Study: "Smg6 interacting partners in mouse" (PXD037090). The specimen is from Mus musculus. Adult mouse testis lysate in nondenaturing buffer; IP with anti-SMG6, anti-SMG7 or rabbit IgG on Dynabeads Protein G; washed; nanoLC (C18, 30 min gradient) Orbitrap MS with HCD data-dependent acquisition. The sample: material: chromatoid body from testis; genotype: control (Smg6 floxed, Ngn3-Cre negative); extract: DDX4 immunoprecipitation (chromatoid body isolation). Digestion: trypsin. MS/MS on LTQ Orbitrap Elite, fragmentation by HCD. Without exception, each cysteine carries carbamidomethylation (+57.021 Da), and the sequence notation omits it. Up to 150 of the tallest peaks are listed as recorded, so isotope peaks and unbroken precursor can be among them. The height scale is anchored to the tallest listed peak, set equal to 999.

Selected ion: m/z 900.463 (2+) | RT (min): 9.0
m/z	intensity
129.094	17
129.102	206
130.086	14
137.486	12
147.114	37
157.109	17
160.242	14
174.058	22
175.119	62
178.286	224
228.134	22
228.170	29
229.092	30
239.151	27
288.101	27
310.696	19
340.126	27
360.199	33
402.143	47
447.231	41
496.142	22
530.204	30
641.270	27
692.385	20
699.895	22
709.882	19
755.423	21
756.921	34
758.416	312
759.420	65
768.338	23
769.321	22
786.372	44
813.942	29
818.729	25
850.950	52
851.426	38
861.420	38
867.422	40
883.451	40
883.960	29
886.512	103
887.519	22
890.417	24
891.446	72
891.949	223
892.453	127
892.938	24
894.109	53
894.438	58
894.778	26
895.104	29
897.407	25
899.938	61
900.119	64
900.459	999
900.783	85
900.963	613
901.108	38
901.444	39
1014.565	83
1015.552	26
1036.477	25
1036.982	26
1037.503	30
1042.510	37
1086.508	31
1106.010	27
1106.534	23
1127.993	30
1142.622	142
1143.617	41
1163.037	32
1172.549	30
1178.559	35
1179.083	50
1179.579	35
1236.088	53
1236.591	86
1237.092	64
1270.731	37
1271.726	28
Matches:
  [+42.0106]-MNNQKQQKPTLSGQR (confident)
Formula: C73H126N26O25S | Monoisotopic mass: 1798.9108 Da | Share of listed intensity explained: 61% | Cleavages seen: 11 of 14 | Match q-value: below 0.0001
Ion assignments: 175.119 y1, 360.199 y3, 447.231 y4, 758.416 y7, 886.512 y8, 1014.565 y9, 1142.622 y10, 1270.731 y11, 699.895 y12²⁺, 756.921 y13²⁺, 813.942 y14²⁺, 174.058 b1, 288.101 b2, 402.143 b3, 530.204 b4, 1042.510 b8, 157.109 y1-H2O, 641.270 b5-NH3, 768.338 b6-H2O, 769.321 b6-NH3, 891.446 p-H2O²⁺, 891.949 p-NH3²⁺, 900.459 p²⁺, 229.092 int NN, 759.420 y7+i, 887.519 y8+i, 892.453 p-NH3²⁺+i, 900.963 p²⁺+i, 1143.617 y10+i, 1271.726 y11+i